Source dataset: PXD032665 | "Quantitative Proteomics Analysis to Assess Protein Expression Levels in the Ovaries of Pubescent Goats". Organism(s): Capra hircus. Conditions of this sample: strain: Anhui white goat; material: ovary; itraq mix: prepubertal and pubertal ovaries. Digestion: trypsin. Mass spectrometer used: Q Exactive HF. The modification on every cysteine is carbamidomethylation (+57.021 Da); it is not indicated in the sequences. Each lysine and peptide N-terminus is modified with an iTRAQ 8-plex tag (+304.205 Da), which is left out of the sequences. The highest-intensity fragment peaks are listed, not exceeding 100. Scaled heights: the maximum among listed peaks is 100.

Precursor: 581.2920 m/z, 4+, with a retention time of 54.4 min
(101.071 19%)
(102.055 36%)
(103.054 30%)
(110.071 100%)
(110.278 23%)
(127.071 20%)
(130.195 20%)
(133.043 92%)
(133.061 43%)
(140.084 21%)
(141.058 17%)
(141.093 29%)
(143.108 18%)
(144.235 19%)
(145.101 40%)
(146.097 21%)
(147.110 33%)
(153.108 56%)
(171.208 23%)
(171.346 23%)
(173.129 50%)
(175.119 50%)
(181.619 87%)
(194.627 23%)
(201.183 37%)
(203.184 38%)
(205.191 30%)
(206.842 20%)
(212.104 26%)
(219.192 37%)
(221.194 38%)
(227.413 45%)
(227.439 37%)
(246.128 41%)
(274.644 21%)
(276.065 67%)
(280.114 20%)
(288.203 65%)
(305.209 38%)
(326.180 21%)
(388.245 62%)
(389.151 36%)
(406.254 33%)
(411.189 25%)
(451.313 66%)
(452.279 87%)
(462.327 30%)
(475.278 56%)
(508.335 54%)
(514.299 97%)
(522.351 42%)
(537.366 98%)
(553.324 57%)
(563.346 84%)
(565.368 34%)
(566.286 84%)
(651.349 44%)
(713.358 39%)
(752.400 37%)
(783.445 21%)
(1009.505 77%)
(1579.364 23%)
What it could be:
#1 TCFVDCLIEQTHPEIR - 0.99
Modified residues: only the fixed ones
Molecular formula: C93[13C]7H160N27[15N]O31S2
Mass error: -2.7 ppm
Matched intensity: 30%
Backbone bonds with an ion: 9 of 15
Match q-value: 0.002
Order taken from the database: V4-I8, E9-Q10, P13-E14
Annotated peaks:
- 175.12: y1
- 288.20: y2
- 514.30: y4
- 651.35: y5
- 326.18: y5++
- 752.40: y6
- 1009.51: y8
- 406.25: b1
- 566.29: b2
- 713.36: b3
- 101.07: Imm-Q
- 102.06: Imm-E
- 110.07: Imm-H
- 133.04: Imm-C(cam)